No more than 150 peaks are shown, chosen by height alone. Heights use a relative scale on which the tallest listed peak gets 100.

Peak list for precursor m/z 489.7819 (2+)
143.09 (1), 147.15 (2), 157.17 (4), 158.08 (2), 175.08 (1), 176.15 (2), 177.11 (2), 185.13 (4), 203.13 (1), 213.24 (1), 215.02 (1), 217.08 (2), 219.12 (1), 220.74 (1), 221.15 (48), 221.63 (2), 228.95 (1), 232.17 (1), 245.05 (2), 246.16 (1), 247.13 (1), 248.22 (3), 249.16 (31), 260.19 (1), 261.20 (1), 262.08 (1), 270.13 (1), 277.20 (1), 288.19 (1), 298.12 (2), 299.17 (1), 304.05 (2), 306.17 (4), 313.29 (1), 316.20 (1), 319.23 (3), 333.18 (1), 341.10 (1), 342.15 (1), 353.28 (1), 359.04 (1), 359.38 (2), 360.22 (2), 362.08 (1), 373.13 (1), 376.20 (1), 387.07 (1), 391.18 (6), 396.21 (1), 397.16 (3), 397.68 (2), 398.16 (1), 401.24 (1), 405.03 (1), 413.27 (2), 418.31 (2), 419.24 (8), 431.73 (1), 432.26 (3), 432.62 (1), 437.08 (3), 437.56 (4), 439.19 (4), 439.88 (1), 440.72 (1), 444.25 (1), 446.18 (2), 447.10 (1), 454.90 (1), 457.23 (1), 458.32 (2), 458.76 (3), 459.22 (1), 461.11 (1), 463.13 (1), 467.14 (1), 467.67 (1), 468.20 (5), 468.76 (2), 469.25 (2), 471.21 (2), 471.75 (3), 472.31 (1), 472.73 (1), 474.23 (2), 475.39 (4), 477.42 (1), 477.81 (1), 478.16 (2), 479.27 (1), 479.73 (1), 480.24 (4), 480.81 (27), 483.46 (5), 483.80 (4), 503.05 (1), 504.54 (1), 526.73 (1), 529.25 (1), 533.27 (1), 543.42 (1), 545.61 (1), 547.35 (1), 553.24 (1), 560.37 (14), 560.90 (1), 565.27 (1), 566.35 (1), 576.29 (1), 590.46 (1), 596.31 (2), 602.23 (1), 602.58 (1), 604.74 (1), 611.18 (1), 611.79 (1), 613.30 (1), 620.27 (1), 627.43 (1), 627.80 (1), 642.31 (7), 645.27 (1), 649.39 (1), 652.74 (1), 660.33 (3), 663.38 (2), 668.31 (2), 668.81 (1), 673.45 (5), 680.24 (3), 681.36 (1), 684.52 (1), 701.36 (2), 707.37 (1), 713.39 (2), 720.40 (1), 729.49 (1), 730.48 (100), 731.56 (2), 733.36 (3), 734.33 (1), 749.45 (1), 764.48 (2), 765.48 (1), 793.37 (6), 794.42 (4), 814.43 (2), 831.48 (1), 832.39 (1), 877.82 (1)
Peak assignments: y1 = 147.15, y2 = 248.22, y3 = 319.23, y4 = 432.26, y5 = 560.37, y6 = 673.45, y7 = 730.48, b2 = 249.16, b3 = 306.17, b4 = 419.24, b6 = 660.33, b6-H2O = 642.31, a2 = 221.15, prec-H2O++ = 480.81
Best match: TFGIQLATK (99%)
Molecular formula: C45H75N11O13
Explained intensity: 54%
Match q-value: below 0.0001
From protein: Uncharacterized protein (AB1Y20_002176, A0AB34JA86)
Observed mass: 977.549 Da

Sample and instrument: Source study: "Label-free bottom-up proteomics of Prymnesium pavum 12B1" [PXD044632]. Species of origin: Prymnesium parvum. Recorded for this sample: strain: 12B1; material: lyophilized cell pellet; extract: tryptic peptides (urea/SDS lysate). Protease used: trypsin. Spectra from Orbitrap Fusion, fragmentation method CID. Expect fragment mass errors of up to 0.5 m/z.